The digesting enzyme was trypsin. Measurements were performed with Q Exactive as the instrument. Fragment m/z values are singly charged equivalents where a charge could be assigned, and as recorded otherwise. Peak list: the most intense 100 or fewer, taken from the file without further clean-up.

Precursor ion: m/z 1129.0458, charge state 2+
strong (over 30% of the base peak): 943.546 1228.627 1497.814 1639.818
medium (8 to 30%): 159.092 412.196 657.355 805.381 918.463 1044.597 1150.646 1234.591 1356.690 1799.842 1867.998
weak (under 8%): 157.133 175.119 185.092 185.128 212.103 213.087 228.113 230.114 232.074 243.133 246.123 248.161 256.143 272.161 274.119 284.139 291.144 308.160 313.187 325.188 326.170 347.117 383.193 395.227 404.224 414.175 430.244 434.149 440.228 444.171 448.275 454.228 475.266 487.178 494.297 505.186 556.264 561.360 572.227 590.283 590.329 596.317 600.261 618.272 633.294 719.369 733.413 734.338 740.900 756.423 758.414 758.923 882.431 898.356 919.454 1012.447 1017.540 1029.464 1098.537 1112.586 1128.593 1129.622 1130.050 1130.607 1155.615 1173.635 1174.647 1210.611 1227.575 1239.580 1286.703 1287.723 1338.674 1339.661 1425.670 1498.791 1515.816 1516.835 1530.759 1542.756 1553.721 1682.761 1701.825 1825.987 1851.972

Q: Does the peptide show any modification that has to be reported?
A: Yes, the following: carbamidomethylation on C5.

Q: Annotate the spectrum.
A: 175.119 -> y1; 633.294 -> y7; 734.338 -> y8; 805.381 -> y9; 918.463 -> y10; 1017.540 -> y11; 1228.627 -> y13; 1356.690 -> y14; 1542.756 -> y15; 1639.818 -> y16; 1799.842 -> y17; 185.128 -> b2; 272.161 -> b3; 618.272 -> b5; 1029.464 -> b8; 1210.611 -> y13-H2O; 1338.674 -> y14-H2O; 1339.661 -> y14-NH3; 440.228 -> b4-H2O; 600.261 -> b5-H2O; 1012.447 -> b8-NH3; 157.133 -> a2; 212.103 -> int PN; 230.114 -> int ATG; 246.123 -> int SW-CO; 256.143 -> int PW-CO; 274.119 -> int SW; 284.139 -> int PW; 347.117 -> int WC(cam); 412.196 -> int PWQ; 434.149 -> int SWC(cam); 444.171 -> int WC(cam)P; 572.227 -> int C(cam)PWQ; 159.092 -> immonium W

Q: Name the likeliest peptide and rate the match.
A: AISWC(cam)PWQPNVLATGGGTADR
Certainty: very high, 99%
Alternatives: none

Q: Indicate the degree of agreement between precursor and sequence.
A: Calc. m/z 1129.0446, error +1.1 ppm.

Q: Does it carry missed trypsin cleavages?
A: It has none.

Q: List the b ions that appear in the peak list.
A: b2, b3, b5 and b8.

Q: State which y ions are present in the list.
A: y1, y7, y8, y9, y10, y11, y13, y14, y15, y16 and y17.